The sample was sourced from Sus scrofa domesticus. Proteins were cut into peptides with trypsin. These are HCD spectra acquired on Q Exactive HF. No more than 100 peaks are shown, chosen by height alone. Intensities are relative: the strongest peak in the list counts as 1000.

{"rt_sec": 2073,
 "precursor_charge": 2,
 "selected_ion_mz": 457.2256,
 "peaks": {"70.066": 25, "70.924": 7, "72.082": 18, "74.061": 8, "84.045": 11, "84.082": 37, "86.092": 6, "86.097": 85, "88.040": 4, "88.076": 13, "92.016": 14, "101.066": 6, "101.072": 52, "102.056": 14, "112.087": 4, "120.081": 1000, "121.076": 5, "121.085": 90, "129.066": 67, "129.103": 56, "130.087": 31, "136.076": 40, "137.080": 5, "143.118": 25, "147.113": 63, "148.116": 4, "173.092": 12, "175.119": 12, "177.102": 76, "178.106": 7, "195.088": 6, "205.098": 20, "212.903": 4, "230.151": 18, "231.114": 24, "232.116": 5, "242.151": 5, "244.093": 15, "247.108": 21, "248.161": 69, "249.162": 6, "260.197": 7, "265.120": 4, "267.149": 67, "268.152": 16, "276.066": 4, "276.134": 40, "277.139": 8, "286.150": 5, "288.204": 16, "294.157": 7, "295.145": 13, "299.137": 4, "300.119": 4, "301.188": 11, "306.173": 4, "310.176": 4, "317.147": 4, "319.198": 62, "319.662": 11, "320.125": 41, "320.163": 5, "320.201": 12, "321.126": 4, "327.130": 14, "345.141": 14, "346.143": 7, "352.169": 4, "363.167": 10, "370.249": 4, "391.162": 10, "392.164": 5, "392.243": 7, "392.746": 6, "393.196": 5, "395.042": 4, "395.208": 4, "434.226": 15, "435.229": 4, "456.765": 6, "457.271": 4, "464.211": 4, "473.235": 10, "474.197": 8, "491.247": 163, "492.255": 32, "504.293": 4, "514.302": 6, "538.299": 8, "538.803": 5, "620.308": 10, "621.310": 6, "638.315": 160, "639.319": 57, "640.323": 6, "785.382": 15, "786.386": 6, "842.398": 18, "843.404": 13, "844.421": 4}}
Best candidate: AGFFGDATK (confidence 0.99)
Modified residues: none
Mass error: +2.8 ppm
Explained intensity: 82%
Bond coverage: 8 of 8
Marked peaks: y1 = 147.11; y2 = 248.16; y3 = 319.20; y4 = 434.23; y5 = 491.25; y6 = 638.32; y6(2+) = 319.66; y7 = 785.38; y7(2+) = 393.20; y8 = 842.40; b2 = 129.07; b3 = 276.13; y1-H2O = 129.10; y1-NH3 = 130.09; y2-H2O = 230.15; y3-H2O = 301.19; y5-H2O = 473.24; y6-H2O = 620.31; a2 = 101.07; internal AT = 173.09; internal GF-CO = 177.10; internal GF = 205.10; internal GDA = 244.09; internal FF-CO = 267.15; internal FF = 295.15; internal FGD = 320.13; internal GDAT = 345.14; internal FGDA = 391.16; immonium T = 74.06; immonium K-NH3 = 84.08; immonium D = 88.04; immonium F = 120.08; immonium F 13C = 121.09; y1 13C = 148.12; internal GF-CO 13C = 178.11; y2 13C = 249.16; internal FF-CO 13C = 268.15; b3 13C = 277.14; y6(2+) 13C = 320.16; internal FGD 13C = 321.13; internal GDAT 13C = 346.14; internal FGDA 13C = 392.16; y4 13C = 435.23; y5 13C = 492.26; y6-H2O 13C = 621.31; y6 13C = 639.32; y6 13C2 = 640.32; y7 13C = 786.39; y8 13C = 843.40